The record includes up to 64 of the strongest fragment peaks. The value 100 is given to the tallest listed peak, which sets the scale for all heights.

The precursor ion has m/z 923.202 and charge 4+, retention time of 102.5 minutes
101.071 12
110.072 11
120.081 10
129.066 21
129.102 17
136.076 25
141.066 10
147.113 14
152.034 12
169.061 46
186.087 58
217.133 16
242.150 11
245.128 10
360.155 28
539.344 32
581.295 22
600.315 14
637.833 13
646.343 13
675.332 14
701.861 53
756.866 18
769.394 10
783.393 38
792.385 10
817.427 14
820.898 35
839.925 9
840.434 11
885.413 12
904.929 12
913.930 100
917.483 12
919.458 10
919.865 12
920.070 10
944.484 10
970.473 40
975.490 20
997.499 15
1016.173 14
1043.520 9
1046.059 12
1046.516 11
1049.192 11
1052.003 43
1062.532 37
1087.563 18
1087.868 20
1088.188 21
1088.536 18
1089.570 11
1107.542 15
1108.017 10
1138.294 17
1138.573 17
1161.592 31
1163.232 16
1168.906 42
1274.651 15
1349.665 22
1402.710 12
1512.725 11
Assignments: y1 = 147.113, y4 = 539.344, y6 = 817.427, y8 = 975.490, y9 = 1062.532, y10 = 1161.592, y12 = 1349.665, y12 2+ = 675.332, y13 = 1512.725, y13 2+ = 756.866, y14 2+ = 792.385, y15 2+ = 820.898, y16 2+ = 885.413, y17 2+ = 913.930, y18 2+ = 970.473, y19 2+ = 1052.003, y27 3+ = 1016.173, y28 3+ = 1049.192, y31 3+ = 1168.906, b2 = 186.087, y1-H2O = 129.102, y17-H2O 2+ = 904.929, b2-NH3 = 169.061, internal-GA = 129.066, internal-PF-CO = 217.133, internal-QL = 242.150, internal-PF = 245.128, internal-PFD = 360.155, imm. Q = 101.071, imm. H = 110.072, imm. F = 120.081, imm. Y = 136.076
What it could be: {"GQPFDVGPRYTQLQYIGEGAYGMVSSAYDHVRK": "99%"}
Modifications: none
Explained intensity: 62%
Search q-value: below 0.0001
Protein match: Mitogen-activated protein kinase 3 (Mapk3, Q63844)
Position in protein: 34-66
Neutral mass: 3688.779 Da

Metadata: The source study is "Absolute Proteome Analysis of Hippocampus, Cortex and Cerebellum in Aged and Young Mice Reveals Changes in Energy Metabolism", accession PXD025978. Organism: Mus musculus. Conditions of this sample: strain: C57BL/10J; extract: SDS lysate, MED FASP LysC and trypsin digest. Proteolytic enzyme: trypsin. Acquired on Q Exactive HF with HCD.